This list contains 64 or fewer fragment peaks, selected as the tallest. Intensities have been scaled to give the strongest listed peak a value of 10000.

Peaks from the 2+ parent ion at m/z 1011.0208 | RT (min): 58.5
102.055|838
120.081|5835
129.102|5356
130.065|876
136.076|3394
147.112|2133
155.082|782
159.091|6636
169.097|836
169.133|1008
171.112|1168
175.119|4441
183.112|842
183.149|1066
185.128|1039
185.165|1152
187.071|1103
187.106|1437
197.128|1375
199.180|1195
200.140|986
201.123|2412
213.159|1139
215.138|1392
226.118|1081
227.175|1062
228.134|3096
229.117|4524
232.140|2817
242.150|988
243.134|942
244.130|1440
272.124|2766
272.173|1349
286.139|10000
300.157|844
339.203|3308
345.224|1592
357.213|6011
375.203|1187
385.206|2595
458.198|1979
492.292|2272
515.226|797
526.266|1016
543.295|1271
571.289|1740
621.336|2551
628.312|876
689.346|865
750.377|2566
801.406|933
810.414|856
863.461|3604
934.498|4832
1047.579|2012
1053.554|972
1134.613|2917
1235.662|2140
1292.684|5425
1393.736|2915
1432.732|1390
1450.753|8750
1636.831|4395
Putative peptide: IDGVWGTGTSLALEEFLGR
Posterior probability: 99%
Other contenders: -
PTMs: none
Formula: C91H141N23O29
Precursor mass error: +0.2 ppm
Intensity explained: 70%
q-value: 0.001
Precursor neutral mass: 2020.027 Da
Residues whose order the peaks leave open: I1-D2
Fragment annotation:
102.055: E immonium
120.081: F immonium
159.091: W immonium
171.112: int. LG
175.119: y1
185.128: int. LA
201.123: a2
215.138: int. LE-28
229.117: b2
232.140: y2
243.134: int. LE
272.124: int. DGV
286.139: b3
345.224: y3
357.213: a4
385.206: b4
492.292: y4
543.295: a5
571.289: b5
621.336: y5
628.312: b6
750.377: y6
810.414: y15-17^2
863.461: y7
934.498: y8
1047.579: y9
1134.613: y10
1235.662: y11
1292.684: y12
1393.736: y13
1432.732: y14-18
1450.753: y14
1636.831: y15

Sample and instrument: The sample was digested using trypsin. Instrument = Q Exactive HF.